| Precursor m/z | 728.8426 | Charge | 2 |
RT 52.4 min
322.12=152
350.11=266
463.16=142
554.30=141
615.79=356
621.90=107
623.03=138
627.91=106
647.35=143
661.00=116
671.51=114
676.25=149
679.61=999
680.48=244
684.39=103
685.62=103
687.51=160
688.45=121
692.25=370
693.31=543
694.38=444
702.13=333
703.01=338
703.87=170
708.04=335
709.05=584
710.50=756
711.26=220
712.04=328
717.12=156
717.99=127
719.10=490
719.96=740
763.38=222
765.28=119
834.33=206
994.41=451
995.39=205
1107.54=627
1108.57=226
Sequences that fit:
1. YWLC[Carbamidomethyl]AATEESVK | confident
Elemental formula: C65H97N15O21S
Calculated mass: 1455.6704 Da
Cleavages seen: 6 of 11
Order not shown by the fragments: T7-K12
Interpreted peaks:
322.12=152 a2
350.11=266 b2
463.16=142 b3
554.30=141 y10^2
615.79=356 none
621.90=107 none
623.03=138 none
627.91=106 none
647.35=143 y11^2
661.00=116 none
671.51=114 none
676.25=149 b5-18
679.61=999 none
680.48=244 none
684.39=103 none
685.62=103 none
687.51=160 none
688.45=121 none
692.25=370 y6
693.31=543 none
694.38=444 none
702.13=333 none
703.01=338 none
703.87=170 none
708.04=335 none
709.05=584 none
710.50=756 none
711.26=220 none
712.04=328 none
717.12=156 none
717.99=127 none
719.10=490 none
719.96=740 precursor-18^2
763.38=222 y7
765.28=119 b6
834.33=206 y8
994.41=451 y9
995.39=205 none
1107.54=627 y10
1108.57=226 y10 13C

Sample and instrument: Peptides were generated by digestion with trypsin. Peptides were fragmented with CID. Expect fragment mass errors of up to 0.5 m/z.